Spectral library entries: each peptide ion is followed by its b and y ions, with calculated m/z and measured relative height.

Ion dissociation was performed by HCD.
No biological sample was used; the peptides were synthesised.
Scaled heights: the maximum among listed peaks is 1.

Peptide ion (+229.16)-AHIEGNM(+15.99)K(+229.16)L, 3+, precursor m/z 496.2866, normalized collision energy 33
mz=132.102 int=0.010 y1
mz=219.637 int=0.140 b2 2+
mz=276.179 int=0.100 b3 2+
mz=301.207 int=0.070 b1
mz=318.701 int=0.030 y3 2+
mz=340.700 int=0.370 b4 2+
mz=369.211 int=0.140 b5 2+
mz=426.232 int=0.190 b6 2+
mz=438.266 int=1.000 b2
mz=489.360 int=0.290 y2
mz=499.750 int=0.100 b7 2+
mz=551.350 int=0.150 b3
mz=636.395 int=0.060 y3
mz=680.393 int=0.110 b4
mz=737.414 int=0.060 b5
mz=750.438 int=0.040 y4
mz=807.460 int=0.140 y5
mz=851.457 int=0.050 b6
mz=936.502 int=0.040 y6

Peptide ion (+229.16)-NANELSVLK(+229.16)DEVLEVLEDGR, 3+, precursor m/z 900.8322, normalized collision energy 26
mz=175.119 int=0.034 y1
mz=232.140 int=0.787 y2
mz=344.213 int=0.045 b1
mz=347.167 int=0.135 y3
mz=589.294 int=0.045 y5
mz=658.336 int=0.067 b4
mz=688.362 int=0.101 y6
mz=714.435 int=0.135 b9 2+
mz=771.948 int=0.393 b10 2+
mz=815.946 int=0.045 y12 2+
mz=817.405 int=0.056 y7
mz=836.470 int=0.157 b11 2+
mz=872.488 int=0.180 y13 2+
mz=886.004 int=0.146 b12 2+
mz=930.489 int=0.079 y8
mz=942.546 int=0.101 b13 2+
mz=1007.067 int=0.214 b14 2+
mz=1022.080 int=0.090 y16 2+
mz=1029.557 int=0.079 y9
mz=1056.601 int=0.146 b15 2+
mz=1113.143 int=0.079 b16 2+
mz=1143.623 int=0.056 y18 2+
mz=1158.600 int=0.169 y10
mz=1177.665 int=0.112 b17 2+
mz=1179.142 int=0.079 y19 2+
mz=1235.178 int=1.000 b18 2+
mz=1263.689 int=0.067 b19 2+

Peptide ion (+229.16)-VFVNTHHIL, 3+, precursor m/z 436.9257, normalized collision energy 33
mz=132.102 int=0.130 y1
mz=245.186 int=0.060 y2
mz=260.156 int=0.010 y4 2+
mz=310.679 int=0.030 y5 2+
mz=329.239 int=0.510 b1
mz=367.701 int=0.010 y6 2+
mz=382.245 int=0.160 y3
mz=464.266 int=0.100 b6 2+
mz=476.307 int=1.000 b2
mz=519.304 int=0.150 y4
mz=532.796 int=0.180 b7 2+
mz=575.375 int=0.250 b3
mz=589.338 int=0.020 b8 2+
mz=620.352 int=0.040 y5
mz=689.418 int=0.130 b4
mz=734.394 int=0.060 y6
mz=790.466 int=0.130 b5
mz=927.525 int=0.180 b6

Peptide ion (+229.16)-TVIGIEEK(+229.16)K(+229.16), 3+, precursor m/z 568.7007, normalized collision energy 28
mz=331.218 int=0.410 b1
mz=367.270 int=0.780 y2 2+
mz=376.276 int=0.270 y1
mz=430.286 int=0.370 b2
mz=431.792 int=0.920 y3 2+
mz=496.313 int=0.240 y4 2+
mz=543.370 int=0.310 b3
mz=552.855 int=0.250 y5 2+
mz=581.366 int=1.000 y6 2+
mz=600.392 int=0.120 b4
mz=637.908 int=0.640 y7 2+
mz=664.913 int=0.230 b8 2+
mz=687.442 int=0.540 y8 2+
mz=713.476 int=0.140 b5
mz=842.518 int=0.210 b6
mz=971.561 int=0.160 b7

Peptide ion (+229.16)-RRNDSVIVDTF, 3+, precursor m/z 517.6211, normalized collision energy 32
mz=166.086 int=0.240 y1
mz=267.134 int=0.080 y2
mz=386.225 int=0.120 b4 2+
mz=429.741 int=0.030 b5 2+
mz=479.275 int=0.140 b6 2+
mz=535.817 int=0.310 b7 2+
mz=585.351 int=0.180 b8 2+
mz=642.865 int=1.000 b9 2+
mz=693.382 int=0.140 y6

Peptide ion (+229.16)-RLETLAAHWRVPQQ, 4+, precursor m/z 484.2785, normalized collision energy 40
mz=147.076 int=0.320 y1
mz=193.639 int=0.050 b1 2+
mz=314.703 int=0.140 b3 2+
mz=365.226 int=0.190 b4 2+
mz=372.188 int=0.100 y3
mz=421.768 int=0.410 b5 2+
mz=457.287 int=1.000 b6 2+
mz=488.619 int=0.880 b10 3+
mz=492.806 int=0.810 b7 2+
mz=521.642 int=0.090 b11 3+
mz=553.993 int=0.110 b12 3+
mz=561.335 int=0.270 b8 2+
mz=627.357 int=0.090 y5
mz=654.375 int=0.100 b9 2+
mz=729.446 int=0.070 b4
mz=732.425 int=0.060 b10 2+
mz=813.437 int=0.170 y6
mz=842.530 int=0.100 b5
mz=913.567 int=0.150 b6
mz=984.604 int=0.230 b7

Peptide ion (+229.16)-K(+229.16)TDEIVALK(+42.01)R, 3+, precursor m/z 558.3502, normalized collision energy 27
mz=175.119 int=0.200 y1
mz=294.218 int=0.080 b1 2+
mz=344.742 int=0.050 b2 2+
mz=402.255 int=1.000 b3 2+
mz=458.309 int=0.020 y3
mz=466.776 int=0.320 b4 2+
mz=523.318 int=0.250 b5 2+
mz=529.346 int=0.120 y4
mz=572.853 int=0.270 b6 2+
mz=608.371 int=0.290 b7 2+
mz=628.414 int=0.150 y5
mz=664.913 int=0.160 b8 2+
mz=741.498 int=0.090 y6
mz=749.966 int=0.120 b9 2+
mz=870.541 int=0.250 y7
mz=985.568 int=0.030 y8
mz=1086.615 int=0.020 y9

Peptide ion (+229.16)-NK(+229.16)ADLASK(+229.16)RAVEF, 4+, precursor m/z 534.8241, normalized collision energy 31
mz=166.086 int=0.140 y1
mz=295.129 int=0.020 y2
mz=344.213 int=0.040 b1
mz=351.239 int=0.120 b2 2+
mz=386.758 int=0.060 b3 2+
mz=444.271 int=1.000 b4 2+
mz=489.800 int=0.030 y6 2+
mz=500.813 int=0.090 b5 2+
mz=505.987 int=0.130 b8 3+
mz=568.835 int=0.030 y8 2+
mz=598.361 int=0.090 y12 3+
mz=625.377 int=0.740 y9 2+
mz=682.890 int=0.040 y10 2+
mz=718.409 int=0.080 y11 2+

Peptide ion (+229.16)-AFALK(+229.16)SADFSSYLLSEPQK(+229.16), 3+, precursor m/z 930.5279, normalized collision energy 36
mz=301.207 int=0.067 b1
mz=376.276 int=0.172 y1
mz=448.276 int=0.033 b2
mz=495.331 int=0.044 b5 2+
mz=504.334 int=0.039 y2
mz=519.313 int=0.050 b3
mz=538.847 int=0.028 b6 2+
mz=574.366 int=0.039 b7 2+
mz=601.387 int=0.556 y3
mz=631.879 int=0.350 b8 2+
mz=632.397 int=0.167 b4
mz=705.413 int=0.067 b9 2+
mz=730.430 int=0.072 y4
mz=748.929 int=0.100 b10 2+
mz=792.445 int=0.217 b11 2+
mz=817.462 int=0.228 y5
mz=873.977 int=0.261 b12 2+
mz=930.519 int=1.000 b13 2+
mz=987.061 int=0.094 b14 2+
mz=989.655 int=0.022 b5
mz=1030.577 int=0.050 b15 2+
mz=1043.630 int=0.061 y7
mz=1076.687 int=0.011 b6
mz=1079.593 int=0.011 y15 2+
mz=1095.098 int=0.050 b16 2+
mz=1171.654 int=0.006 y17 2+
mz=1206.693 int=0.044 y8
mz=1207.654 int=0.011 b18 2+
mz=1245.188 int=0.017 y18 2+
mz=1262.751 int=0.028 b8
mz=1293.725 int=0.028 y9
mz=1380.757 int=0.022 y10
mz=1527.826 int=0.033 y11
mz=1583.883 int=0.011 b11

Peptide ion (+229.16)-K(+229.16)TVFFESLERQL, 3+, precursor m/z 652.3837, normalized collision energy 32
mz=132.102 int=0.050 y1
mz=260.160 int=0.050 y2
mz=294.218 int=0.230 b1 2+
mz=344.742 int=0.400 b2 2+
mz=394.276 int=1.000 b3 2+
mz=416.262 int=0.270 y3
mz=467.810 int=0.590 b4 2+
mz=541.344 int=0.290 b5 2+
mz=545.304 int=0.070 y4
mz=605.865 int=0.540 b6 2+
mz=649.381 int=0.510 b7 2+
mz=658.388 int=0.100 y5
mz=705.924 int=0.180 b8 2+
mz=745.420 int=0.340 y6
mz=770.445 int=0.280 b9 2+
mz=787.544 int=0.040 b3
mz=874.463 int=0.160 y7
mz=1021.531 int=0.190 y8
mz=1168.600 int=0.270 y9
mz=1368.716 int=0.050 y11

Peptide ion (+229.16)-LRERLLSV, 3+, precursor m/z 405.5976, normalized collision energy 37
mz=118.086 int=0.960 y1
mz=205.118 int=1.000 y2
mz=250.181 int=0.440 b2 2+
mz=314.703 int=0.240 b3 2+
mz=343.254 int=0.240 b1
mz=392.753 int=0.600 b4 2+
mz=449.295 int=0.240 b5 2+
mz=505.837 int=0.200 b6 2+
mz=549.353 int=0.080 b7 2+
mz=587.388 int=0.120 y5
mz=628.398 int=0.120 b3
mz=716.430 int=0.120 y6

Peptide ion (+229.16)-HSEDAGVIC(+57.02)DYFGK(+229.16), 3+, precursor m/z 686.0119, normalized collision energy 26
mz=290.686 int=0.040 y3 2+
mz=349.669 int=0.020 b4 2+
mz=367.229 int=0.030 b1
mz=372.218 int=0.020 y4 2+
mz=376.276 int=0.110 y1
mz=385.188 int=0.050 b5 2+
mz=413.698 int=0.630 b6 2+
mz=433.297 int=1.000 y2
mz=463.232 int=0.560 b7 2+
mz=509.747 int=0.100 y6 2+
mz=519.775 int=0.200 b8 2+
mz=566.289 int=0.050 y7 2+
mz=580.366 int=0.970 y3
mz=583.304 int=0.020 b3
mz=599.790 int=0.070 b9 2+
mz=657.303 int=0.790 b10 2+
mz=698.331 int=0.070 b4
mz=738.835 int=0.110 b11 2+
mz=743.429 int=0.350 y4
mz=769.368 int=0.080 b5
mz=812.369 int=0.020 b12 2+
mz=826.389 int=0.380 b6
mz=858.456 int=0.380 y5
mz=925.458 int=0.810 b7
mz=1018.487 int=0.430 y6
mz=1038.542 int=0.390 b8
mz=1131.571 int=0.100 y7
mz=1198.572 int=0.020 b9
mz=1313.599 int=0.090 b10
mz=1476.663 int=0.020 b11